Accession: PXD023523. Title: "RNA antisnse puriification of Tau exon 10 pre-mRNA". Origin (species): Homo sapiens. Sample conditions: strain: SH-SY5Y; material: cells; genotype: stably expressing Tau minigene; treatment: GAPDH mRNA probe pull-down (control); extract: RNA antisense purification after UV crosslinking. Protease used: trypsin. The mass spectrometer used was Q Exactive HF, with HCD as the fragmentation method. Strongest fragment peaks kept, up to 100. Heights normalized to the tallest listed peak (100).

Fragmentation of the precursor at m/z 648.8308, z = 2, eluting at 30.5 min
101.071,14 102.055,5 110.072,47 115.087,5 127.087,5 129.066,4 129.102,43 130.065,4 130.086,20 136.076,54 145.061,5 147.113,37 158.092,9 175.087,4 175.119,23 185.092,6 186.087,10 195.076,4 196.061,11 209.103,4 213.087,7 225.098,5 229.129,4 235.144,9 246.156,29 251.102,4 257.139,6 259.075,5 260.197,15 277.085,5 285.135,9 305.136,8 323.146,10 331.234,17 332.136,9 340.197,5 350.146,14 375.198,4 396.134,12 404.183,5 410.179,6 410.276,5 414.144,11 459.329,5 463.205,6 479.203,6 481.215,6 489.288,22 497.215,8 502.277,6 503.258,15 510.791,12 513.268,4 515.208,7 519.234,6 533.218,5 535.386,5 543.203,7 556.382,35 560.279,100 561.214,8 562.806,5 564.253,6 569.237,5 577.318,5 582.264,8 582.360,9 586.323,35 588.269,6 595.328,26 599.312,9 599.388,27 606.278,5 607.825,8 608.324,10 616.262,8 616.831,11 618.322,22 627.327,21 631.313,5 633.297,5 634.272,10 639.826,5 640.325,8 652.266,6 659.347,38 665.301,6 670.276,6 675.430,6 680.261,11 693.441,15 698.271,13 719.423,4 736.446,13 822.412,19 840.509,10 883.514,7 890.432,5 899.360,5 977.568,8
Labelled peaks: {"102.055": "a(1)", "110.072": "immonium H", "129.102": "y(1)-H2O", "130.086": "y(1)-NH3", "147.113": "y(1)", "213.087": "b(2)-CH4SO", "259.075": "b(2)-H2O", "260.197": "y(2)", "277.085": "b(2)", "331.234": "y(3)", "340.197": "int(PK(carb)A)", "350.146": "b(3)-CH4SO", "396.134": "b(3)-H2O", "414.144": "b(3)", "497.215": "b(4)-CH4SO", "502.277": "y(8)-NH3^2+", "510.791": "y(8)^2+", "519.234": "b(8)^2+", "533.218": "a(4)", "543.203": "b(4)-H2O", "561.214": "b(4)", "582.360": "y(5)-NH3", "599.388": "y(5)", "616.831": "precursor-CH4SO^2+", "634.272": "b(5)-CH4SO", "639.826": "precursor-H2O^2+", "670.276": "a(5)", "680.261": "b(5)-H2O", "698.271": "b(5)", "719.423": "y(6)-NH3", "736.446": "y(6)", "883.514": "y(7)"}
Best hit: EM(ox)HFHPK(carb)ALK
Confidence: medium
Close rivals: none